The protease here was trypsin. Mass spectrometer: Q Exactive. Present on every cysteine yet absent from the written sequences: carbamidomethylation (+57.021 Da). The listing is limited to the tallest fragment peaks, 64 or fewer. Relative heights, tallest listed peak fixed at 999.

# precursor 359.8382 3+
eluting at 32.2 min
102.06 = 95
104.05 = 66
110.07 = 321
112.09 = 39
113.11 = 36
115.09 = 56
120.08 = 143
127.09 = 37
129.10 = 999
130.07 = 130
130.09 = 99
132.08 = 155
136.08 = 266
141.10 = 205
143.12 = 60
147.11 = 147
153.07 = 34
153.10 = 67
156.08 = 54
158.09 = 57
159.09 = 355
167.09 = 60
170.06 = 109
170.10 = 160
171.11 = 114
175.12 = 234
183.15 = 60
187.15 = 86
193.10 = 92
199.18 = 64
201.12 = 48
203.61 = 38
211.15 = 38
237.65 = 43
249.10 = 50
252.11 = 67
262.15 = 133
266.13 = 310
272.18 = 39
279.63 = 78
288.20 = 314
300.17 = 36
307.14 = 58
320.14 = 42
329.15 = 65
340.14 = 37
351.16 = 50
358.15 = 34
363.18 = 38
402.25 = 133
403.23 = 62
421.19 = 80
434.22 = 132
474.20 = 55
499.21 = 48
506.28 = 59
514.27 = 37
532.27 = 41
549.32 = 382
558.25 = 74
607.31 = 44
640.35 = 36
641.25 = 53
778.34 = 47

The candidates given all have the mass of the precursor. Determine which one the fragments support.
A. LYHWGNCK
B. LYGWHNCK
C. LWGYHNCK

Answer: C
Tally of matched b and y ions: 3 for A, 5 for B and 7 for C.

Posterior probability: 0.99
Peak assignments:
- Imm-H, 110.07
- y1-H2O, 129.10
- y1-NH3, 130.09
- Imm-Y, 136.08
- y1, 147.11
- Imm-W, 159.09
- a2, 272.18
- y4(2+), 279.63
- b2, 300.17
- y2, 307.14
- internal GYH, 358.15
- y3, 421.19
- y7-NH3(2+), 474.20
- y4, 558.25
- y6, 778.34